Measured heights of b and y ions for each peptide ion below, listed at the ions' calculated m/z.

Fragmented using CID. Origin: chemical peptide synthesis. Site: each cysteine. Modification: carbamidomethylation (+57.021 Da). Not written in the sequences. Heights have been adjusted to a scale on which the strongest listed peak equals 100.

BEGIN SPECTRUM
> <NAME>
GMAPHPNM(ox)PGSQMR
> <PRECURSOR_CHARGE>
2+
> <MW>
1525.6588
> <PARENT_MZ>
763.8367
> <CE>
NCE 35
mz,Rel. Int.,Annotation
260.106,1,b3
306.159,1,y2
353.160,1,b7^2+
357.159,2,b4
434.218,9,y3
475.205,2,b9^2+
494.218,22,b5
517.231,6,y9^2+
521.250,1,y4
547.231,3,b11^2+
578.271,4,y5
585.761,13,y10^2+
591.271,5,b6
611.261,1,b12^2+
634.287,100,y11^2+
669.806,15,y12^2+
675.324,25,y6
676.781,21,b13^2+
705.314,9,b7
735.326,7,y13^2+
822.360,2,y7
852.349,11,b8
936.403,7,y8
949.402,2,b9
1006.423,1,b10
1033.455,93,y9
1093.455,49,b11
1170.514,6,y10
1221.514,1,b12
1267.567,5,y11
1352.554,44,b13
END SPECTRUM

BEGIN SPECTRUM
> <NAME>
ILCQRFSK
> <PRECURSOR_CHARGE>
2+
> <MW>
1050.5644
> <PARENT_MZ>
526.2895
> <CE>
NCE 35
mz,Rel. Int.,Annotation
227.175,13,b2
234.145,6,y2
269.161,1,y4^2+
333.190,3,y5^2+
336.187,1,b5^2+
381.213,11,y3
387.206,14,b3
409.721,6,b6^2+
413.205,96,y6^2+
453.237,8,b7^2+
469.747,100,y7^2+
515.265,23,b4
537.314,14,y4
665.373,27,y5
671.366,12,b5
818.434,16,b6
825.404,99,y6
905.466,35,b7
938.488,10,y7
END SPECTRUM

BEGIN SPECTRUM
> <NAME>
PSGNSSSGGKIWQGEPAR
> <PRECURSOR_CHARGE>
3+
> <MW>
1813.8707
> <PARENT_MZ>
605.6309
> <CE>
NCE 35
mz,Rel. Int.,Annotation
172.108,1,y3^2+
175.119,1,y1
185.092,3,b2
236.629,1,y4^2+
242.114,2,b3
246.156,1,y2
265.140,1,y5^2+
329.169,2,y6^2+
343.209,21,y3
356.156,9,b4
422.209,5,y7^2+
430.199,4,b10^2+
443.188,5,b5
472.251,9,y4
478.751,9,y8^2+
486.741,12,b11^2+
529.273,40,y5
530.221,15,b6
571.309,8,y10^2+
579.781,8,b12^2+
599.820,37,y11^2+
617.253,3,b7
643.336,36,y12^2+
643.810,36,b13^2+
657.331,31,y6
672.321,1,b14^2+
674.274,1,b8
686.852,50,y13^2+
730.368,36,y14^2+
731.295,7,b9
736.842,5,b15^2+
785.368,1,b16^2+
787.390,17,y15^2+
815.900,95,y16^2+
820.887,3,b17^2+
843.411,36,y7
859.390,100,b10
859.416,100,y17^2+
956.495,14,y8
972.474,4,b11
1084.590,2,y9
1141.611,1,y10
1158.554,2,b12
1198.633,1,y11
1285.665,1,y12
1286.612,1,b13
1372.697,1,y13
END SPECTRUM

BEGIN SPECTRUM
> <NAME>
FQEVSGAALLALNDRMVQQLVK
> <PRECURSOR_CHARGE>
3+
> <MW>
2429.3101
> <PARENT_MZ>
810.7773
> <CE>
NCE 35
mz,Rel. Int.,Annotation
276.134,9,b2
359.265,1,y3
405.177,7,b3
423.249,1,y7^2+
487.324,2,y4
501.300,1,y8^2+
504.245,6,b4
558.813,1,y9^2+
591.277,2,b5
615.382,1,y5
615.835,1,y10^2+
648.299,1,b6
672.377,2,y11^2+
707.895,4,y12^2+
714.451,1,y6
719.336,3,b7
764.437,5,y13^2+
790.373,1,b8
793.420,2,b15^2+
820.979,3,y14^2+
845.491,1,y7
856.498,7,y15^2+
892.017,4,y16^2+
903.457,1,b9
908.475,1,b17^2+
920.527,20,y17^2+
964.043,50,y18^2+
972.504,1,b18^2+
1001.592,1,y8
1013.578,35,y19^2+
1016.541,1,b10
1036.533,1,b19^2+
1078.099,100,y20^2+
1087.578,1,b11
1093.075,1,b20^2+
1116.619,1,y9
1142.128,1,y21^2+
1142.609,1,b21^2+
1200.662,1,b12
1230.662,1,y10
1343.746,1,y11
1414.783,1,y12
1429.732,1,b14
END SPECTRUM

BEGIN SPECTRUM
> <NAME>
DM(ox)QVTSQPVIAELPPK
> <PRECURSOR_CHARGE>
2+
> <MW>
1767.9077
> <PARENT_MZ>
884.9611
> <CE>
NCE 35
mz,Rel. Int.,Annotation
263.070,1,b2
341.218,29,y3
391.128,8,b3
454.302,6,y4
482.297,1,y9^2+
490.197,18,b4
546.327,1,y10^2+
583.345,3,y5
591.244,6,b5
654.382,18,y6
678.276,6,b6
689.901,1,y13^2+
753.930,9,y14^2+
767.466,7,y7
806.335,27,b7
866.535,18,y8
903.388,1,b8
963.587,100,y9
1002.456,3,b9
1091.646,24,y10
1115.540,7,b10
1178.678,30,y11
1186.577,3,b11
1279.726,74,y12
1315.620,4,b12
1378.794,11,y13
1428.704,28,b13
1525.757,1,b14
1622.809,1,b15
END SPECTRUM

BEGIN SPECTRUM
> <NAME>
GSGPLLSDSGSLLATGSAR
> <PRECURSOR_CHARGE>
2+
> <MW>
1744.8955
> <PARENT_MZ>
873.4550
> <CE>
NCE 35
mz,Rel. Int.,Annotation
246.156,1,y2
299.135,1,b4
333.188,1,y3
390.210,9,y4
412.219,3,b5
438.251,1,y9^2+
491.257,17,y5
510.278,1,y11^2+
525.303,11,b6
562.294,32,y6
611.307,1,y13^2+
612.335,3,b7
667.849,1,y14^2+
675.378,21,y7
724.391,1,y15^2+
727.362,6,b8
772.918,17,y16^2+
788.462,10,y8
801.428,19,y17^2+
814.394,4,b9
844.944,2,y18^2+
875.495,1,y9
932.516,18,y10
958.448,2,b11
1019.548,23,y11
1071.532,5,b12
1134.575,27,y12
1184.616,10,b13
1221.607,100,y13
1255.653,7,b14
1334.691,18,y14
1356.701,4,b15
1413.722,1,b16
1447.775,1,y15
1500.754,1,b17
1544.828,1,y16
1571.791,2,b18
1601.849,1,y17
END SPECTRUM

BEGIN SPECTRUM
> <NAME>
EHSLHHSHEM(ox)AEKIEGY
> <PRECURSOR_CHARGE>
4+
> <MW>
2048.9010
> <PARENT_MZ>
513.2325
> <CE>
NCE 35
mz,Rel. Int.,Annotation
177.574,1,b3^2+
182.081,26,y1
202.099,1,b5^3+
234.116,1,b4^2+
239.103,32,y2
267.109,6,b2
302.646,3,b5^2+
305.166,1,y5^2+
322.483,1,b8^3+
354.141,2,b3
365.497,3,b9^3+
368.145,6,y3
371.175,8,b6^2+
405.206,7,y7^2+
408.185,3,y10^3+
414.509,6,b10^3+
414.691,6,b7^2+
438.188,7,b11^3+
467.225,2,b4
478.723,20,y8^2+
481.202,47,b12^3+
481.229,47,y4
482.882,100,y12^3+
483.220,100,b8^2+
528.568,16,y13^3+
543.245,30,y9^2+
547.742,4,b9^2+
566.263,17,y14^3+
604.284,17,b5
604.609,17,b15^3+
609.324,22,y5
611.774,38,y10^2+
621.259,2,b10^2+
623.616,27,b16^3+
640.960,9,y16^3+
655.290,21,y11^2+
721.299,16,b12^2+
723.820,42,y12^2+
738.367,15,y6
741.343,10,b6
785.347,2,b13^2+
792.349,6,y13^2+
809.404,35,y7
828.375,2,b7
848.891,1,y14^2+
892.407,2,y15^2+
956.439,4,y8
1085.482,1,y9
1222.541,1,y10
1441.591,1,b12
END SPECTRUM

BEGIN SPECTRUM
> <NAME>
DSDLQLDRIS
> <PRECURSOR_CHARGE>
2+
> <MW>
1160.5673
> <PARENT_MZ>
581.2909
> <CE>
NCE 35
mz,Rel. Int.,Annotation
203.066,3,b2
219.134,13,y2
302.177,1,y5^2+
318.093,25,b3
366.206,1,y6^2+
375.235,22,y3
422.748,3,y7^2+
431.177,25,b4
472.228,84,b8^2+
480.261,6,y8^2+
490.262,45,y4
523.777,3,y9^2+
528.770,100,b9^2+
559.236,37,b5
603.346,59,y5
672.320,27,b6
731.405,56,y6
787.347,11,b7
844.489,10,y7
943.448,81,b8
959.516,6,y8
1046.548,1,y9
1056.532,9,b9
END SPECTRUM

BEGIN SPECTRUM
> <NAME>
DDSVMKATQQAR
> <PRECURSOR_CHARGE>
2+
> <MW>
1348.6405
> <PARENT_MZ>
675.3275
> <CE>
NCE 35
mz,Rel. Int.,Annotation
231.061,5,b2
246.156,3,y2
318.093,13,b3
374.171,8,b7^2+
374.215,8,y3
401.730,6,y7^2+
417.162,13,b4
424.695,1,b8^2+
467.250,24,y8^2+
502.273,15,y4
516.785,12,y9^2+
548.202,7,b5
552.753,1,b10^2+
560.301,100,y10^2+
588.272,1,b11^2+
603.321,51,y5
617.814,49,y11^2+
747.334,13,b7
802.453,65,y7
848.382,5,b8
933.493,49,y8
976.440,2,b9
1032.562,2,y9
1104.499,2,b10
1119.594,1,y10
1175.536,2,b11
END SPECTRUM

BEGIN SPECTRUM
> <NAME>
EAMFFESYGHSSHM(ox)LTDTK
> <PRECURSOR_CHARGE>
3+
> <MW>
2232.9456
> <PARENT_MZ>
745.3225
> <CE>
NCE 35
mz,Rel. Int.,Annotation
248.160,35,y2
289.163,1,y5^2+
332.127,5,b3
363.187,1,y3
431.210,1,y7^2+
464.235,3,y4
474.726,1,y8^2+
479.196,2,b4
518.242,5,y9^2+
577.319,3,y5
586.772,7,y10^2+
600.245,1,b10^2+
615.283,14,y11^2+
626.264,3,b5
643.761,1,b11^2+
696.814,12,y12^2+
724.355,23,y6
740.330,3,y13^2+
755.307,2,b6
755.806,2,b13^2+
804.852,50,y14^2+
842.339,1,b7
861.413,2,y7
878.386,98,y15^2+
885.866,1,b15^2+
936.390,1,b16^2+
948.445,1,y8
951.920,57,y16^2+
993.904,100,b17^2+
1005.402,2,b8
1017.440,26,y17^2+
1035.478,6,y9
1044.427,4,b18^2+
1062.424,1,b9
1172.536,1,y10
1199.483,1,b10
1286.515,1,b11
1510.606,1,b13
END SPECTRUM